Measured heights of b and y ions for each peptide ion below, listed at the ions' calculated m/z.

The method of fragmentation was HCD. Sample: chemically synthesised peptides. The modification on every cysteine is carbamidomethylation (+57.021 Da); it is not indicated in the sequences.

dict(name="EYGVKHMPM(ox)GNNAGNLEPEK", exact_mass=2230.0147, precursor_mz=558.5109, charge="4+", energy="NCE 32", peaks=[(147.1128,15.9,"y1"),(187.1077,3.5,"y3^2"),(276.1554,6.1,"y2"),(293.1132,2.8,"b2"),(350.1347,2.8,"b3"),(373.2082,100.0,"y3"),(502.2508,18.9,"y4"),(577.2643,3.2,"b16^3"),(615.3348,19.9,"y5"),(630.7786,13.9,"b11^2"),(687.8001,72.6,"b12^2"),(701.3313,11.7,"y19^3"),(723.3187,4.1,"b13^2"),(729.3777,19.7,"y6"),(751.8294,5.5,"b14^2"),(786.3992,48.0,"y7"),(808.8508,9.2,"b15^2"),(845.3975,10.0,"b7")])

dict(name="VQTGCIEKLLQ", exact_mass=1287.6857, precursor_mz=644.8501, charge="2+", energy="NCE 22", peaks=[(147.0764,98.2,"y1"),(228.1343,51.8,"b2"),(260.1605,38.4,"y2"),(329.1819,12.4,"b3"),(373.2445,3.0,"y3"),(386.2034,3.1,"b4"),(458.7315,3.2,"b8^2"),(501.3395,7.8,"y4"),(515.2735,20.2,"b9^2"),(531.2866,12.4,"y9^2"),(546.2341,5.5,"b5"),(571.8156,32.6,"b10^2"),(595.3159,10.4,"y10^2"),(630.3821,12.3,"y5"),(659.3181,7.9,"b6"),(743.4662,8.5,"y6"),(788.3607,7.8,"b7"),(903.4968,6.5,"y7"),(916.4557,9.1,"b8"),(960.5182,21.5,"y8"),(1029.5398,52.5,"b9"),(1061.5659,76.6,"y9"),(1142.6238,100.0,"b10")])

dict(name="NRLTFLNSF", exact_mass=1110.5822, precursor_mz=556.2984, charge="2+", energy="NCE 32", peaks=[(166.0863,63.1,"y1"),(253.1183,54.4,"y2"),(271.1513,10.5,"b2"),(367.1612,5.7,"y3"),(384.2354,7.0,"b3"),(430.2429,2.0,"b7^2"),(473.7589,6.2,"b8^2"),(485.2831,26.0,"b4"),(632.3515,91.2,"b5"),(745.4355,100.0,"b6"),(859.4785,87.5,"b7"),(946.5105,20.6,"b8")])

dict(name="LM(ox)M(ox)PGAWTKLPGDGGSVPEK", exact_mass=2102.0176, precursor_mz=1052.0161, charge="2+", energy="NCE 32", peaks=[(147.1128,11.0,"y1"),(261.1267,24.7,"b2"),(276.1554,9.9,"y2"),(373.2082,100.0,"y3"),(408.1621,14.4,"b3"),(472.2766,6.5,"y4"),(633.2735,4.9,"b6"),(673.3515,16.0,"y7"),(788.3785,3.7,"y8"),(819.3528,5.3,"b7"),(848.4387,19.6,"y17^2"),(921.9564,11.2,"y18^2"),(942.4527,61.7,"y10"),(1055.5367,15.3,"y11"),(1161.5795,11.8,"b10"),(1183.6317,7.2,"y12"),(1284.6794,15.2,"y13"),(1430.6807,4.7,"b13"),(1470.7587,11.8,"y14"),(1695.8701,16.1,"y17"),(1730.8241,4.0,"b17")])

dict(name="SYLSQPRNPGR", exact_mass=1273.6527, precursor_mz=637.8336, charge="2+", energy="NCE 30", peaks=[(175.1190,65.2,"y1"),(251.1026,100.0,"b2"),(329.1932,50.4,"y3"),(348.6986,19.4,"y6^2"),(364.1867,37.0,"b3"),(412.7279,5.6,"y7^2"),(443.2361,21.4,"y4"),(451.2187,17.9,"b4"),(456.2439,7.1,"y8^2"),(512.7859,17.6,"y9^2"),(579.2773,7.8,"b5"),(594.3176,6.9,"y10^2"),(696.3900,20.9,"y6"),(832.4312,16.8,"b7"),(911.4806,7.1,"y8"),(946.4741,40.6,"b8"),(1100.5483,49.0,"b10")])

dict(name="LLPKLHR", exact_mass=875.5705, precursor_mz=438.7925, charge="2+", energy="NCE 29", peaks=[(175.1190,7.3,"y1"),(227.1754,7.2,"b2"),(277.1821,3.7,"y4^2"),(312.1779,4.0,"y2"),(325.7085,100.0,"y5^2"),(382.2505,6.5,"y6^2"),(425.2619,20.1,"y3"),(553.3569,11.4,"y4"),(565.4072,0.3,"b5"),(650.4097,67.8,"y5"),(702.4661,0.3,"b6"),(763.4937,0.8,"y6")])

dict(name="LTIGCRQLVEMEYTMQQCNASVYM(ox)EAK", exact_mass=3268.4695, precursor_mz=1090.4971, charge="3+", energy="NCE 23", peaks=[(147.1128,16.2,"y1"),(218.1499,18.2,"y2"),(347.1925,14.8,"y3"),(494.2279,41.5,"y4"),(585.8186,17.5,"b10^2"),(651.3389,9.9,"b11^2"),(657.2913,100.0,"y5"),(658.7841,8.5,"y11^2"),(715.8602,33.8,"b12^2"),(722.8134,12.3,"y12^2"),(756.3597,30.0,"y6"),(788.3336,14.8,"y13^2"),(797.3918,16.6,"b13^2"),(843.3917,72.8,"y7"),(847.9156,39.5,"b14^2"),(913.4359,8.4,"b15^2"),(914.4288,32.9,"y8"),(920.3892,8.5,"y15^2"),(942.5189,16.3,"b8"),(977.4652,16.3,"b16^2"),(1028.4717,42.8,"y9"),(1041.5874,55.8,"b9"),(1050.4307,6.6,"y17^2"),(1121.5098,9.7,"b18^2"),(1170.6300,34.5,"b10"),(1188.5023,78.3,"y10"),(1214.0498,15.3,"b20^2"),(1301.6704,18.9,"b11"),(1316.5609,50.7,"y11"),(1430.7130,37.2,"b12"),(1444.6195,31.2,"y12"),(1575.6600,11.3,"y13"),(1593.7764,19.6,"b13"),(1676.7076,7.9,"y14"),(1694.8241,14.3,"b14"),(1825.8645,10.5,"b15"),(1953.9231,6.8,"b16")])

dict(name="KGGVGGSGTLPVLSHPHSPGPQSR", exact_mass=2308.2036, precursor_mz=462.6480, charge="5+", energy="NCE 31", peaks=[(175.1190,17.2,"y1"),(186.1237,4.8,"b2"),(244.1348,23.4,"y4^2"),(262.1510,11.3,"y2"),(321.1719,34.9,"y6^2"),(342.2136,19.7,"b4"),(364.6879,3.3,"y7^2"),(390.2096,18.0,"y3"),(399.2350,11.5,"b5"),(433.2174,10.0,"y8^2"),(456.2509,32.3,"b11^2"),(456.2565,32.3,"b6"),(466.9128,4.8,"y13^3"),(481.7438,34.3,"y9^2"),(487.2623,32.0,"y4"),(499.2637,100.0,"y14^3"),(536.9584,6.2,"y15^3"),(543.2885,11.9,"b7"),(544.2838,32.0,"y5"),(550.2732,12.3,"y10^2"),(562.3271,6.3,"b13^2"),(593.7892,21.7,"y11^2"),(600.3100,20.0,"b8"),(608.3235,5.0,"b20^3"),(641.3365,73.2,"y6"),(650.3312,69.6,"y12^2"),(683.3606,49.3,"b22^3"),(699.8655,33.9,"y13^2"),(701.3577,31.7,"b9"),(712.3713,12.4,"b23^3"),(728.3686,28.7,"y7"),(748.3918,51.4,"y14^2"),(855.4577,5.4,"y16^2"),(865.4275,7.7,"y8"),(962.4802,36.9,"y9")])

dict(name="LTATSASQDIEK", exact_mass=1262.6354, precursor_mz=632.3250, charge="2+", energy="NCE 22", peaks=[(147.1128,0.6,"y1"),(215.1390,4.0,"b2"),(276.1554,0.8,"y2"),(387.2238,1.3,"b4"),(525.2591,1.8,"y10^2"),(575.7830,0.9,"y11^2"),(632.3250,100.0,"y5"),(719.3570,3.2,"y6"),(790.3941,2.8,"y7"),(877.4261,4.3,"y8"),(978.4738,2.7,"y9"),(1049.5110,5.1,"y10"),(1150.5586,0.5,"y11")])

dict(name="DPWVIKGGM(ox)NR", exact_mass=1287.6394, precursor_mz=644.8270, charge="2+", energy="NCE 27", peaks=[(175.1190,0.7,"y1"),(213.0870,2.1,"b2"),(289.1619,0.3,"y2"),(339.6712,0.3,"y6^2"),(396.2133,0.9,"y7^2"),(399.1663,13.6,"b3"),(436.1973,0.5,"y3"),(445.7475,2.5,"y8^2"),(493.2188,1.7,"y4"),(498.2347,13.1,"b4"),(538.7871,11.5,"y9^2"),(550.2402,16.7,"y5"),(587.3135,100.0,"y10^2"),(611.3188,6.2,"b5"),(678.3351,13.0,"y6"),(739.4138,0.7,"b6"),(791.4193,15.8,"y7"),(796.4352,0.9,"b7"),(890.4877,6.7,"y8"),(1076.5670,1.5,"y9"),(1114.5350,0.3,"b10")])

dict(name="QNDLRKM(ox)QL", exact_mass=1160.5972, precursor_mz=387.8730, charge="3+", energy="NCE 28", peaks=[(132.1019,42.8,"y1"),(260.1605,10.6,"y2"),(314.1641,5.1,"b5^2"),(346.1996,33.7,"y5^2"),(358.1357,5.5,"b3"),(402.7416,100.0,"y6^2"),(451.7293,75.3,"b7^2"),(460.2551,81.1,"y7^2"),(515.7585,27.1,"b8^2"),(517.2766,65.4,"y8^2"),(627.3209,11.9,"b5"),(691.3920,10.8,"y5")])